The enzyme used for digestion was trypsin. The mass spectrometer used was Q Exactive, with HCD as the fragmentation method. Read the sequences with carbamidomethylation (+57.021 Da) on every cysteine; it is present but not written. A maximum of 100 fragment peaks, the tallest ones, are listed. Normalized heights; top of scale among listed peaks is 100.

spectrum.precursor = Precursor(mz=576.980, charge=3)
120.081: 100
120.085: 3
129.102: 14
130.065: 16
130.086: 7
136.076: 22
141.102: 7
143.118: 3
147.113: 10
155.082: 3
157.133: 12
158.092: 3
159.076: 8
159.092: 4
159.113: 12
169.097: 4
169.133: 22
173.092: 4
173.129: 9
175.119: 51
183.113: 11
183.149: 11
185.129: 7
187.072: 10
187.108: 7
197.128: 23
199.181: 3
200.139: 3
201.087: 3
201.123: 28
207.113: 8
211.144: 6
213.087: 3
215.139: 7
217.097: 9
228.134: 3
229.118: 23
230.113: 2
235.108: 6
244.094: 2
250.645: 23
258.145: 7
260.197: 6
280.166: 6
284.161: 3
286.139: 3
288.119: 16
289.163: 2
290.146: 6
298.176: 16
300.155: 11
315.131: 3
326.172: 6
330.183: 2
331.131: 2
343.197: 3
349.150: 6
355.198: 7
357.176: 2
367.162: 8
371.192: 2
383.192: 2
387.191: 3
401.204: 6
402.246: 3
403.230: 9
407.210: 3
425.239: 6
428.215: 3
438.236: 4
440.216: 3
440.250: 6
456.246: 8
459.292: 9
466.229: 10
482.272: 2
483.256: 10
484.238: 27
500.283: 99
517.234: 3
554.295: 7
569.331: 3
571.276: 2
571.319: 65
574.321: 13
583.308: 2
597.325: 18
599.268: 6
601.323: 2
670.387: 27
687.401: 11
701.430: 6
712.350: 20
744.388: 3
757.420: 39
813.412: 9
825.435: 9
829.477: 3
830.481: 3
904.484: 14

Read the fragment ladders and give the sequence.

Taking the precursor at m/z 576.980 with its charge of 3+, we get a neutral mass of 1727.918 Da.

y series (read from the C-terminus; start 19.018, water plus a proton):
y1 175.119: +156.101 = R
y2 290.146: +115.027 = D
y3 403.230: +113.084 = L/I
y4 500.283: +97.053 = P
y5 571.319: +71.036 = A
y6 670.387: +99.068 = V
y7 757.420: +87.033 = S
y8 904.484: +147.064 = F
Difference between MH+ and the last y ion: 824.44 = a stretch that the mass alone does not identify

b ladder from the N-terminus, baseline proton = 1.007:
b2 229.118: +228.111 = maybe D + L/I, or E + V, or M + P; order not shown
b3 326.172: +97.054 = P
b4 425.239: +99.067 = V
b6 583.308: +158.069 = maybe A + S, or G + T; order not shown
b7 712.350: +129.042 = E
b8 825.435: +113.085 = L/I

These steps get as far as <228.111>PV<158.069>ELFSVAPLDR, leaving the gaps open. L = Leu or Ile.

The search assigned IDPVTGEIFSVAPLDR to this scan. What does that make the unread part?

The gap of 228.111 is ID, calculated 228.111.
The gap of 158.069 is TG, calculated 158.069.
The peptide's calculated mass is 1727.909 Da.

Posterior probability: 0.99
Fragment ions: 120.081 immonium F, 141.102 int AP-CO, 158.092 y1-NH3, 159.076 int TG, 159.113 int SV-CO, 169.097 int AP, 169.133 int PV-CO, 175.119 y1, 183.149 int PL-CO, 187.072 int GE, 187.108 int SV, 197.128 int PV, 201.123 a2, 207.113 int FS-CO, 211.144 int PL, 213.087 int DP, 217.097 int FS-H2O, 229.118 b2, 235.108 int FS, 250.645 y4++, 258.145 int VTG, 288.119 int TGE, 290.146 y2, 298.176 a3, 300.155 int GEI, 326.172 b3, 355.198 int PVTG, 401.204 int TGEI, 403.230 y3, 425.239 b4, 482.272 y4-H2O, 483.256 y4-NH3, 484.238 int PVTGE, 500.283 y4, 554.295 y5-NH3, 571.319 y5, 583.308 b6, 597.325 int PVTGEI, 670.387 y6, 712.350 b7, 757.420 y7, 825.435 b8, 904.484 y8